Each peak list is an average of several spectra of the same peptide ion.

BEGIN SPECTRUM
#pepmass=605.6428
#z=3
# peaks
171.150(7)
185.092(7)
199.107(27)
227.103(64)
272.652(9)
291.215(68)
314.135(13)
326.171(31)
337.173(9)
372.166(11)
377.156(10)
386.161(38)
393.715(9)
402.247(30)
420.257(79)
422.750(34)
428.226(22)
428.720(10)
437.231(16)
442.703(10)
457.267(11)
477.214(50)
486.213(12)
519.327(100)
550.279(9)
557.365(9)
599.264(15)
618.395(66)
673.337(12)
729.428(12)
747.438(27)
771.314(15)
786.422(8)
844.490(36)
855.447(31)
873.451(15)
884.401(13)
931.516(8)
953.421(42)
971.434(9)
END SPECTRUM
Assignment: [iTRAQ4plex]-RSS[Phospho]SELSPEVVEK[iTRAQ4plex]
Reliability: 0.45
Alternative assignments: [iTRAQ4plex]-RS[Phospho]SSELSPEVVEK[iTRAQ4plex], probability 0.30; [iTRAQ4plex]-RSSS[Phospho]ELSPEVVEK[iTRAQ4plex], probability 0.20
Localization is not certain.
What each peak is (best match):
ion	m/z
internal-SP	185.092
internal-PE-CO	199.107
internal-PE	227.103
b4-H3PO4²⁺	272.652
y1	291.215
internal-SPE	314.135
internal-PEV	326.171
b5-H3PO4²⁺	337.173
b5-H2O²⁺	377.156
b5²⁺	386.161
b6-H3PO4²⁺	393.715
y2-H2O	402.247
y2	420.257
y6²⁺	422.750
b7-H3PO4²⁺	437.231
b6²⁺	442.703
b3-H3PO4	457.267
b7-H2O²⁺	477.214
y3	519.327
b9-H3PO4²⁺	550.279
b9²⁺	599.264
y4	618.395
b5-H3PO4	673.337
y5-H2O	729.428
y5	747.438
b5	771.314
b6-H3PO4	786.422
y6	844.490
b7-H3PO4	873.451
b6	884.401
y7	931.516
b7-H2O	953.421
b7	971.434

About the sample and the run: The sample material stems from Mus musculus. How were the ions fragmented? By HCD.